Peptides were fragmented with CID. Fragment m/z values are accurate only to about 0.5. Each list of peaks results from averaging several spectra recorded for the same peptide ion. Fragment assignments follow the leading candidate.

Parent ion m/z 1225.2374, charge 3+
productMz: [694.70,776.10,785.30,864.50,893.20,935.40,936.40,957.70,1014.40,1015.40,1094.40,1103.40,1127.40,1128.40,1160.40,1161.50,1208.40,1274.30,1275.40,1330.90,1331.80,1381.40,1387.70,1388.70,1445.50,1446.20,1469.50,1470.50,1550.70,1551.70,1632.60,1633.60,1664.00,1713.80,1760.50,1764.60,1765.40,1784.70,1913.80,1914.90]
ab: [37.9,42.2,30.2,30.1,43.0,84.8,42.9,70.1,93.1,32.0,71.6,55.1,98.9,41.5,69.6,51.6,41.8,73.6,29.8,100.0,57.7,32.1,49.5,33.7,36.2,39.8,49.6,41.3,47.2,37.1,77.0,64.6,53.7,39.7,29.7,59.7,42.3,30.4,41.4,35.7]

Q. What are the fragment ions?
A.
- y7+, 785.30
- y9+, 1014.40
- y10+, 1127.40
- y13+, 1469.50
- y14+, 1632.60
- y15+, 1760.50
- b7+, 935.40
- b11+, 1387.70
- b12+, 1550.70
- b12++, 776.10
- b13+, 1713.80
- b14+, 1784.70
- b15+, 1913.80
- b15++, 957.70
- b18++, 1160.40
- b20++, 1274.30
- b21++, 1330.90
- b22++, 1381.40
- b23++, 1445.50
- b29++, 1764.60
- b7+ isotope, 936.40
- y9+ isotope, 1015.40
- y10+ isotope, 1128.40
- b11+ isotope, 1388.70
- y13+ isotope, 1470.50
- b12+ isotope, 1551.70
- y14+ isotope, 1633.60
- b15+ isotope, 1914.90

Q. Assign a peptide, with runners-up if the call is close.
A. RHPYFYAPELLYYAEKYNEVLTQCCTESDK
Match probability: 99%
Other contenders: none close

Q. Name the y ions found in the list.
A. y7, y9, y10, y13, y14 and y15.

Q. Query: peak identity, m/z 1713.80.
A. You are looking at b13+ at m/z 1713.80, which corresponds to the first 13 residues (RHPYFYAPELLYY), charge 1+.

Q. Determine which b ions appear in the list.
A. b7, b11, b12, b13, b14, b15, b18, b20, b21, b22, b23 and b29.

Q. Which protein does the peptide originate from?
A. Albumin (Alb, P02770), residues 169 to 198.